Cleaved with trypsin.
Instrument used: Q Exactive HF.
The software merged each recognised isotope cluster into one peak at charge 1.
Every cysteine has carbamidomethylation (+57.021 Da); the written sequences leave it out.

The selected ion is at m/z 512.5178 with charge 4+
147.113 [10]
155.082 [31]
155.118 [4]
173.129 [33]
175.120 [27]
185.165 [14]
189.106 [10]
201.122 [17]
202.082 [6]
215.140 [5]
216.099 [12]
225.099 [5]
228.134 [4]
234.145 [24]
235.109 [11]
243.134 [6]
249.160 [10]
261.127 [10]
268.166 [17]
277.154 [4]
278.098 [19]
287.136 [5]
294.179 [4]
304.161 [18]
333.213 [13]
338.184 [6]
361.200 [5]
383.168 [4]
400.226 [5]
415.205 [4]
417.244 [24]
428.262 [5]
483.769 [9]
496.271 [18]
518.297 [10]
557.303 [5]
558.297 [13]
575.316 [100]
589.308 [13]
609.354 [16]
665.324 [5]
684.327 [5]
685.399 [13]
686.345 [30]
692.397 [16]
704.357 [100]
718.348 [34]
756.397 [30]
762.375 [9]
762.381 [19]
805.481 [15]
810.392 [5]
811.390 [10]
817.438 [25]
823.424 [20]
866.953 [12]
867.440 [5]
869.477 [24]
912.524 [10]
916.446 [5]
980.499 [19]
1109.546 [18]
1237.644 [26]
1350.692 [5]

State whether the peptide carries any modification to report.
Negative.

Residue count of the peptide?
The peptide has 18 residues.

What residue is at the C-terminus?
Arginine (R).

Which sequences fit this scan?
VTNSASHIKEYIEGTIER
Confidence: 0.99
Also possible: none found

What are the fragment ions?
175.120 [y1 +R], 304.161 [y2 +E], 417.244 [y3 +I], 518.297 [y4 +T], 575.316 [y5 +G], 704.357 [y6 +E], 817.438 [y7 +I], 980.499 [y8 +Y], 1109.546 [y9 +E], 1237.644 [y10 +K], 823.424 [y14(2+)], 866.953 [y15(2+) +S], 201.122 [b2 +VT], 287.136 [y2-NH3], 400.226 [y3-NH3], 557.303 [y5-H2O], 558.297 [y5-NH3], 686.345 [y6-H2O], 173.129 [a2], 202.082 [int NS], 215.140 [int TI], 216.099 [int TN], 225.099 [int SH], 243.134 [int IE], 249.160 [int YI-CO], 277.154 [int YI], 338.184 [int SHI], 383.168 [int SASH]